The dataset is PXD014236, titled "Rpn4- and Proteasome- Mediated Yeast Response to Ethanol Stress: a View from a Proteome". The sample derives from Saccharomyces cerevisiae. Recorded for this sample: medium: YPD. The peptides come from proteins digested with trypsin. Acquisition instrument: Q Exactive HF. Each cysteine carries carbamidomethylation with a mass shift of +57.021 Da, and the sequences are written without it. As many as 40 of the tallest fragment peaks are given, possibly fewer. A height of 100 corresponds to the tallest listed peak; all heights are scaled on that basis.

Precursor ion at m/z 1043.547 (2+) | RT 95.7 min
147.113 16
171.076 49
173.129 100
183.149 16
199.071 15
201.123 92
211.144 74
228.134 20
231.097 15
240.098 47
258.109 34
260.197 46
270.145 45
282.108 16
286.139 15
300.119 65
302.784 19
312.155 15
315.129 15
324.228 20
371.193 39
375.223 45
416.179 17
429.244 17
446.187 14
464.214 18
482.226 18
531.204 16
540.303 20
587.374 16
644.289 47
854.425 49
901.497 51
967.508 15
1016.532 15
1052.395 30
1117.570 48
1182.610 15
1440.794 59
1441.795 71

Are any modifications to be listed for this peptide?
No, none.

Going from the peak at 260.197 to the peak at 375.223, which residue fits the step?
The residue matching the gap of 115.026 is aspartate (D), residue mass 115.027.

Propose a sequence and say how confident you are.
SLSTEQPLITDAQDLVDLK
Match probability: 0.99
Competing matches: none found

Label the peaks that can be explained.
147.113 y1; 260.197 y2; 375.223 y3; 587.374 y5; 901.497 y8; 1016.532 y9; 1117.570 y10; 1440.794 y13; 201.123 b2; 270.145 b3-H2O; 371.193 b4-H2O; 173.129 a2; 183.149 int PL-CO; 211.144 int PL; 231.097 int TE; 240.098 int EQ-H2O; 258.109 int EQ; 315.129 int DAQ; 324.228 int PLI; 416.179 int TDAQ; 446.187 int STEQ; 540.303 int PLITD; 1441.795 y13 13C

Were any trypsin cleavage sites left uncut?
Zero missed sites.

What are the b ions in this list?
b2.

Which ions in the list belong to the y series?
y1, y2, y3, y5, y8, y9, y10 and y13.